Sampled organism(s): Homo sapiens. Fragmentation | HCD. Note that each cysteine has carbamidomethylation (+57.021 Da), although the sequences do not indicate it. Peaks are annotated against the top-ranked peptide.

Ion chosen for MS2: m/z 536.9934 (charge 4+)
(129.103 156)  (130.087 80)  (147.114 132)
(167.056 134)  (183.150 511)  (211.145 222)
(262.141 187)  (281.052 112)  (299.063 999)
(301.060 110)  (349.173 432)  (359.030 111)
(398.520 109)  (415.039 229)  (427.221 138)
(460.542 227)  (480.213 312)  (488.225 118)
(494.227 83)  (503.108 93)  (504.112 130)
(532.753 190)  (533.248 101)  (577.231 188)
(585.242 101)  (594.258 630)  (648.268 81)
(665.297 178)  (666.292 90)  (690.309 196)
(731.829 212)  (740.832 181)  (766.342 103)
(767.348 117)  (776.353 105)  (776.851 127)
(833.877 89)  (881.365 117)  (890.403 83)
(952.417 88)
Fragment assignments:
* 147.114 = y_1 +K
* 262.141 = y_2 +D
* 349.173 = y_3 +S
* 480.213 = y_4 +M
* 594.258 = y_5 +N
* 665.297 = y_6 +A
* 766.342 = y_7 +T
* 881.365 = y_8 +D
* 952.417 = y_9 +A
* 211.145 = b_2 +PL
* 427.221 = b_4 +TD
* 532.753 = b_9^2+
* 398.520 = b_10^3+ +E
* 690.309 = b_12^2+ +AD
* 460.542 = b_12^3+
* 740.832 = b_13^2+ +T
* 494.227 = b_13^3+
* 776.353 = b_14^2+ +A
* 129.103 = y_1-H2O
* 130.087 = y_1-NH3
* 577.231 = y_5-NH3
* 648.268 = y_6-NH3
* 731.829 = b_13-H2O^2+
* 767.348 = b_14-H2O^2+
* 183.150 = a_2
* 776.851 = b_14^2+ M+1
Proposed sequence: PLTDENKEHEADTANMSDK
Conf.: very high
Other possibilities: -
Modified residues: none; Elemental formula: C86H137N25O37S; Monoisotopic mass: 2143.9328 Da; Precursor mass error: +5.4 ppm; Intensity explained: 67%; Organism: Homo sapiens